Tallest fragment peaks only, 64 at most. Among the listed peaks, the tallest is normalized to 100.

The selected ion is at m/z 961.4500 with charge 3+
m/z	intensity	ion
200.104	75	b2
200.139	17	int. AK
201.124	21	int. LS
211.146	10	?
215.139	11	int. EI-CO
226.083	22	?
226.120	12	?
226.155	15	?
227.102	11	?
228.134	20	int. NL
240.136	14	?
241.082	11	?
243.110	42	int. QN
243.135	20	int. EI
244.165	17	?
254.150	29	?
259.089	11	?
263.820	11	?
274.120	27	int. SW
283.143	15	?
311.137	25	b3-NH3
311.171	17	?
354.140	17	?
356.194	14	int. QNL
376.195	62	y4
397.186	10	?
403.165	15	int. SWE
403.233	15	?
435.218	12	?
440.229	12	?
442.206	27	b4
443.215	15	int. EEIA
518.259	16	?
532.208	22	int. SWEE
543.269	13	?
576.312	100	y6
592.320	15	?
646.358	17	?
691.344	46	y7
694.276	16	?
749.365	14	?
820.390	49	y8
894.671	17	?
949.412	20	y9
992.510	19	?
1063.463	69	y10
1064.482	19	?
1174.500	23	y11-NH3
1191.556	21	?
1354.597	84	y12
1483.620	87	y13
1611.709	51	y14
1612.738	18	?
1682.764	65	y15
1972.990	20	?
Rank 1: AQQNLSWEEIAKEYQNEEDSLGGSR isolated at M+1 - 90%
Calculated mass: 2880.3162 Da; Share of listed intensity explained: 68%; Taxon: Homo sapiens; Observed mass: 2881.328 Da (M+1 peak); Order taken from the database: A1-Q2, Q3-N4, L5-I10, Y14-Q15, S20-L21, G22-R25

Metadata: Species: Homo sapiens. Recorded for this sample: material: colon mucosa biopsy (sigmoid); clinical group: ulcerative colitis (non-inflamed tissue); method: nanoLC C18, Q Exactive Plus, positive DDA, label-free. The protein sample was treated with trypsin for digestion. Ion dissociation was performed by HCD.